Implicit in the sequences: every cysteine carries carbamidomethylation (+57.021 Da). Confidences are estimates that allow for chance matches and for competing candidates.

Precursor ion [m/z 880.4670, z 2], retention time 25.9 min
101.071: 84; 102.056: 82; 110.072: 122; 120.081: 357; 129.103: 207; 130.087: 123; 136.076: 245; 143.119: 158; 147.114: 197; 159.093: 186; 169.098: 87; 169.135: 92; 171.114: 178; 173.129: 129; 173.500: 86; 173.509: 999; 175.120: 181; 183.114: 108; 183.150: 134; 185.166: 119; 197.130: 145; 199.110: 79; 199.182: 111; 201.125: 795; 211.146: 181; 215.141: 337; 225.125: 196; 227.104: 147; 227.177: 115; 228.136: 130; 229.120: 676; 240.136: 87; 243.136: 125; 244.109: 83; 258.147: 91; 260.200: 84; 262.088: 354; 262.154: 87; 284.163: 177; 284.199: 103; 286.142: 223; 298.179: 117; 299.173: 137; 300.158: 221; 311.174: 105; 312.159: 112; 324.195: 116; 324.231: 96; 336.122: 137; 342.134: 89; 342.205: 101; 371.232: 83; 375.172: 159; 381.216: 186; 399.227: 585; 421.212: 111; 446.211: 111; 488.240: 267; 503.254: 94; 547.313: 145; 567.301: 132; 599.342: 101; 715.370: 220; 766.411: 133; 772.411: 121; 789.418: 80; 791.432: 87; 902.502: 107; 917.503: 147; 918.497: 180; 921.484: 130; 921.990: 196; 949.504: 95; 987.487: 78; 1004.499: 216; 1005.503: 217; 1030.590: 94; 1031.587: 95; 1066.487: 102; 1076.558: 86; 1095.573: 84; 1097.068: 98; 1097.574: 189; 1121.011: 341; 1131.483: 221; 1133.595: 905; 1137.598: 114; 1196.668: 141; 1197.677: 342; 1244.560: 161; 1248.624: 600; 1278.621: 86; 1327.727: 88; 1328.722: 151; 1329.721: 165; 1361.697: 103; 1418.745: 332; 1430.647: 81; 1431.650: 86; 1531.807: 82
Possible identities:
#1 EVIGIDPSSAMLSIAEK | 0.99
PTMs: none
Explained intensity: 32%
Order taken from the database: E1-V2, P7-S8, S9-A10, M11-L12, S13-E16
Peak annotations:
102.056,a1
129.103,y1-H2O
130.087,y1-NH3
147.114,y1
201.125,a2
229.120,b2
258.147,y2-H2O
284.199,int(IGI)
286.142,int(GID)
324.195,b3-H2O
342.205,b3
371.232,a4
381.216,b4-H2O
399.227,b4
547.313,y5
567.301,y11++
766.411,y15++
791.432,y7
949.504,y9
1133.595,y11
1248.624,y12
1361.697,y13
1531.807,y15

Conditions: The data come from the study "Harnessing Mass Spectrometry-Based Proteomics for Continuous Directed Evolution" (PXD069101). Species of origin: Saccharomyces cerevisiae. Sample conditions: method: nano C18 LC, Orbitrap Fusion DDA, label-free. Peptides were produced with trypsin as the protease. Ions fragmented via HCD.